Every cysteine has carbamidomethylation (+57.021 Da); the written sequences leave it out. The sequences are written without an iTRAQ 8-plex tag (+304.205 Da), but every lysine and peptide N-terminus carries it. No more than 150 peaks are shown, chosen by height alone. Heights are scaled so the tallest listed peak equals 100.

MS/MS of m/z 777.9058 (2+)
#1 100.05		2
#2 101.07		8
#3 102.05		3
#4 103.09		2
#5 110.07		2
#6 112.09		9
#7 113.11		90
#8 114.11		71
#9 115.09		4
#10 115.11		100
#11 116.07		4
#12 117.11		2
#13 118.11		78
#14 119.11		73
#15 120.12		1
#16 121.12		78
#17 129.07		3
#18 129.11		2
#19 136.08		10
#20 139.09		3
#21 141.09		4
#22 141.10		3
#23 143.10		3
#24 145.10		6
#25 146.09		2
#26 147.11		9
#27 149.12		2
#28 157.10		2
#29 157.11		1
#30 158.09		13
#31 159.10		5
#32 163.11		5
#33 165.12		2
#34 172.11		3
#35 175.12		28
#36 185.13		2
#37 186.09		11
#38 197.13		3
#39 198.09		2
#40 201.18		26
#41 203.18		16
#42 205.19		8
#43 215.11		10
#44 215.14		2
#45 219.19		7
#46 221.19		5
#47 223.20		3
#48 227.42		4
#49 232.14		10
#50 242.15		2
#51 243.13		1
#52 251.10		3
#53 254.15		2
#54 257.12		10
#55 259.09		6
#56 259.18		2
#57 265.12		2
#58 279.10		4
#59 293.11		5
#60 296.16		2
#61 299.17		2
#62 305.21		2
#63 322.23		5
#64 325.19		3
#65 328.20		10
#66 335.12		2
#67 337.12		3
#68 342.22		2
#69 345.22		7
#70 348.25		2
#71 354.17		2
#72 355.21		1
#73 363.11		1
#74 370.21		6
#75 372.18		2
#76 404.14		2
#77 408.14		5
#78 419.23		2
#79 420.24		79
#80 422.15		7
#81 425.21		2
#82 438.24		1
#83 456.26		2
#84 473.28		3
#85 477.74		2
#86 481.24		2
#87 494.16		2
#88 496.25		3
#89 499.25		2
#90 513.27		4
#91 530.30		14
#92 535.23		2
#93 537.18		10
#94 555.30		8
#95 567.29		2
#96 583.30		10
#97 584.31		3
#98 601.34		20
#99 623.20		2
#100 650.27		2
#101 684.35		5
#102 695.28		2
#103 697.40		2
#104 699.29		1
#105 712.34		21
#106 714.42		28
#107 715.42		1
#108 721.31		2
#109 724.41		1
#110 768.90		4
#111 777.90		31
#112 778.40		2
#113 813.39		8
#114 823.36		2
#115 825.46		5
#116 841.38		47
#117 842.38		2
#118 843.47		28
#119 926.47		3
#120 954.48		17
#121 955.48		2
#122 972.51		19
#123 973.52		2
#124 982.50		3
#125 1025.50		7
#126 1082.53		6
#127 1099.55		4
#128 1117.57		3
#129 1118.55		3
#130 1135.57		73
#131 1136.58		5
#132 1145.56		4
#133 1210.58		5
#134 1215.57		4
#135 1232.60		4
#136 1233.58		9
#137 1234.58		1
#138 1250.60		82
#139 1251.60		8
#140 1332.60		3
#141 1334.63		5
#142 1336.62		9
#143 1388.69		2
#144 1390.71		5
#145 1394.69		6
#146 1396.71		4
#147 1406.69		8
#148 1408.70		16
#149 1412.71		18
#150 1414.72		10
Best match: DYEEIAGQLGR, probability 0.99
PTMs: only the fixed ones | Elemental formula: C60[13C]7H107N18[15N]O23 | Error: -1.4 ppm | Bond coverage: 10 of 10 | Source protein: Protein PML (PML, A0A8C2P6G4) | Neutral mass: 1553.797 Da | Residues whose order the peaks leave open: none
Peak assignments:
imm(Q)	101.07
imm(E)	102.05
imm(R-NH3)	112.09
tag reporter	113.11
tag reporter	114.11
tag reporter	115.11
tag reporter	117.11
tag reporter	118.11
tag reporter	119.11
tag reporter	120.12
tag reporter	121.12
internal AG	129.07
imm(R)	129.11
imm(Y)	136.08
y1-NH3	158.09
y1	175.12
internal IA	185.13
internal GQ	186.09
y2-NH3	215.11
internal EI-CO	215.14
y2	232.14
internal QL	242.15
internal EI	243.13
internal AGQ	257.12
internal EE	259.09
internal YE-CO	265.12
internal YE	293.11
internal GQL	299.17
cleaved tag	305.21
y3-NH3	328.20
y3	345.22
internal EEI-H2O	354.17
internal IAGQ	370.21
internal EEI	372.18
internal YEE-H2O	404.14
b1	420.24
internal YEE	422.15
y4-NH3	456.26
y4	473.28
y5-NH3	513.27
y5	530.30
a2	555.30
b2	583.30
y6-NH3	584.31
y6	601.34
a3	684.35
y7-NH3	697.40
b3	712.34
y7	714.42
prec-H2O^2	768.90
prec^2	777.90
prec^2+i	778.40
a4	813.39
y8-H2O	825.46
b4	841.38
b4+i	842.38
y8	843.47
a5	926.47
b5	954.48
b5+i	955.48
y9	972.51
y9+i	973.52
b6	1025.50
b7	1082.53
y10-H2O	1117.57
y10-NH3	1118.55
y10	1135.57
y10+i	1136.58
b8	1210.58

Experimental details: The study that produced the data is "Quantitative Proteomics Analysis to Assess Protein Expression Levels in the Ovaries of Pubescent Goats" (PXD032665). Sampled organism(s): Capra hircus. Conditions of this sample: strain: Anhui white goat; material: ovary; itraq mix: prepubertal and pubertal ovaries. The peptides result from digestion with trypsin. The experiment used Q Exactive HF as its mass spectrometer.